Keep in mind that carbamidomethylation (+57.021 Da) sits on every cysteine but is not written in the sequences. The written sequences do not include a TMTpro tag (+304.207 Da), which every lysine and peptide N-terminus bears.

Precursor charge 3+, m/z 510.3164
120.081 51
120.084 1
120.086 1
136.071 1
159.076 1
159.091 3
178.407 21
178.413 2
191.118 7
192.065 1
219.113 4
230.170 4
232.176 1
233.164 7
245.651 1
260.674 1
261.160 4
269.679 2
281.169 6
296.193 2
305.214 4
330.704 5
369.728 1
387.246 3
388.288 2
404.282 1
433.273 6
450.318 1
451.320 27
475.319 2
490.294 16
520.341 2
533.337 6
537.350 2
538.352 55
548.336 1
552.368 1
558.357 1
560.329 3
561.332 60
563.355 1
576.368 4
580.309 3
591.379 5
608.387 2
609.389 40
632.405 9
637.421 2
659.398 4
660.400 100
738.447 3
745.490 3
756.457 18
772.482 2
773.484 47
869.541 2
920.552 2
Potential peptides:
#1 QGAVLFASK (almost certain, 99%)
Calculated mass: 1527.9270 Da; Error: +0.2 ppm; Bond coverage: 8 of 8; Protein match: WD repeat-containing protein 11 (WDR11, Q9BZH6); Position in protein: 1194-1202; Organism: Homo sapiens; Residues whose order the peaks leave open: none
Fragment ions: b4 at 660.40, b3 at 561.33, y2 at 538.35, immonium F at 120.08, b5 at 773.48, y3 at 609.39, y1 at 451.32, y4 at 756.46, b2 at 490.29, a4 at 632.41, FA-CO internal at 191.12, LF-CO internal at 233.16, a3 at 533.34, b1 at 433.27, y3-H2O at 591.38, cleaved tag at 305.21, LF internal at 261.16, FA internal at 219.11, y4-H2O at 738.45, a5 at 745.49, y2-H2O at 520.34, b6 at 920.55, y5 at 869.54, y2^2+ at 269.68, y3-H2O^2+ at 296.19, y4-H2O^2+ at 369.73, y2-H2O^2+ at 260.67, AS internal at 159.08

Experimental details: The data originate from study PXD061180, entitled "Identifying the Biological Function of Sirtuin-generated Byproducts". The biological source of the sample is Homo sapiens. The sample: strain: HCT116; material: cell lysate; extract: soluble fraction after 48-58 °C heat gradient; multiplexed treatments: water control, O-acetyl-ADP-ribose, ADP-ribose, nicotinamide, NAD, AMP (1 mM each). Enzymatic digestion was performed using trypsin. These are HCD spectra acquired on Orbitrap Fusion Lumos.